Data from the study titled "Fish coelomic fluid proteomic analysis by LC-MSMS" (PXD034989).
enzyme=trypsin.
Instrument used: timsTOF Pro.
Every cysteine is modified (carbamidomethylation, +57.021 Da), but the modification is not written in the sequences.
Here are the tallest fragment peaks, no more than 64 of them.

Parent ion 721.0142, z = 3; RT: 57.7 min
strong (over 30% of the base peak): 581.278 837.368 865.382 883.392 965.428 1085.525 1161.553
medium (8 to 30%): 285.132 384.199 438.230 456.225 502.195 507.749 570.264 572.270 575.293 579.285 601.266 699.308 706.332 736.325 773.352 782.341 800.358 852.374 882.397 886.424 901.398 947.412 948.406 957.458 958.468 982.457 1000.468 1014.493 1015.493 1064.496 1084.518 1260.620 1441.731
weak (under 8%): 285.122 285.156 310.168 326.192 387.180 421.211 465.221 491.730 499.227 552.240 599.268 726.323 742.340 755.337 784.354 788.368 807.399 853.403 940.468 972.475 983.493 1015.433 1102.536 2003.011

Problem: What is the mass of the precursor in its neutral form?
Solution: 2160.021 Da, from (m/z − 1.00728) × 3.

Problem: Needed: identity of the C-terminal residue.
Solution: K = lysine.

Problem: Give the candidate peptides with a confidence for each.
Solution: FHVDAETTVPVQMMHQYK, 99%

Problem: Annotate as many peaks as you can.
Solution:
285.132 b2
384.199 b3
421.211 y3-17
438.230 y3
456.225 PVQM internal
491.730 b9-18^2
499.227 b4
570.264 b5
575.293 y4
581.278 y9^2
699.308 b6
706.332 y5
782.341 b7-18
800.358 b7
837.368 y6
853.403 b15-18^2
883.392 b8-18
901.398 b8
948.406 y7-17
965.428 y7
972.475 a9
982.457 b9-18
1000.468 b9
1064.496 y8
1161.553 y9
1260.620 y10

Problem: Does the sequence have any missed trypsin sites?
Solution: None.

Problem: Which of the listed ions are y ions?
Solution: y3, y4, y5, y6, y7, y8, y9 and y10.

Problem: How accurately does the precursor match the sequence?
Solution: Calculation gives m/z 721.0117, hence an error of +3.5 ppm.

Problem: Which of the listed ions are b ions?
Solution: b2, b3, b4, b5, b6, b7, b8 and b9.